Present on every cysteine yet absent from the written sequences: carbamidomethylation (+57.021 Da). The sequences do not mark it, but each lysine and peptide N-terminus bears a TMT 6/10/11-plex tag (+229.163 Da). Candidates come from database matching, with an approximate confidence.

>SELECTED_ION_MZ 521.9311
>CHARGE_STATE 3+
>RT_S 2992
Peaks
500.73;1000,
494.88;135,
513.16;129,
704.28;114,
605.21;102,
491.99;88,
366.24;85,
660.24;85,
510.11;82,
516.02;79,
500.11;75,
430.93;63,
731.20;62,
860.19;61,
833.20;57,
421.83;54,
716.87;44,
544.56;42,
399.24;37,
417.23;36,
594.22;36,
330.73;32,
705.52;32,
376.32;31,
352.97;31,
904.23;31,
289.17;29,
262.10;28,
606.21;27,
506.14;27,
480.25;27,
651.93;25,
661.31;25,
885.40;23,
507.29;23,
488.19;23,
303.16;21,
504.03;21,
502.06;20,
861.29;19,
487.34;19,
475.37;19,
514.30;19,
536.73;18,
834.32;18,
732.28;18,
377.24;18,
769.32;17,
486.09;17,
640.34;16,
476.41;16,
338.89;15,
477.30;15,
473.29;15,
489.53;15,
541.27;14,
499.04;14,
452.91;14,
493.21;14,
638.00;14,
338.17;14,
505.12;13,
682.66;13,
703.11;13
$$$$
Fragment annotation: 262.10 (y2 +SR) | 399.24 (y3 +H) | 513.16 (y4 +N) | 660.24 (y5 +F) | 330.73 (y5++) | 731.20 (y6 +A) | 366.24 (y6++) | 860.19 (y7 +E) | 480.25 (y8++ +V) | 594.22 (y10++ +DL) | 491.99 (b2 +M(ox)D) | 605.21 (b3 +L) | 704.28 (b4 +V) | 833.20 (b5 +E) | 417.23 (b5++) | 904.23 (b6 +A) | 651.93 (b9++ +FNH) | 514.30 (y4 isotope) | 606.21 (b3 isotope) | 661.31 (y5 isotope) | 732.28 (y6 isotope) | 834.32 (b5 isotope) | 861.29 (y7 isotope)
Suggested sequence: M(ox)DLVEAFNHSR
Confidence in the match: high
PTMs: oxidation on M1
Monoisotopic mass: 1562.7714 Da
Bonds covered: 9 of 10
From protein: Transcription termination factor 2 (TTF2, Q9UNY4)
Residues: 1049-1059
Precursor neutral mass: 1562.771 Da

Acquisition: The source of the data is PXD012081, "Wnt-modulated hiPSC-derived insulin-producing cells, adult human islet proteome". Sample origin: Homo sapiens. Sample conditions: run type: fraction series; material: hiPSC-derived pancreatic endocrine cells and adult pancreatic islets (mixed in TMT pool); extract: basic pH reversed-phase peptide fraction. Digest: trypsin. MS2 spectra: CID, acquired on Orbitrap Fusion. MS2 resolution: low (0.5 m/z tolerance).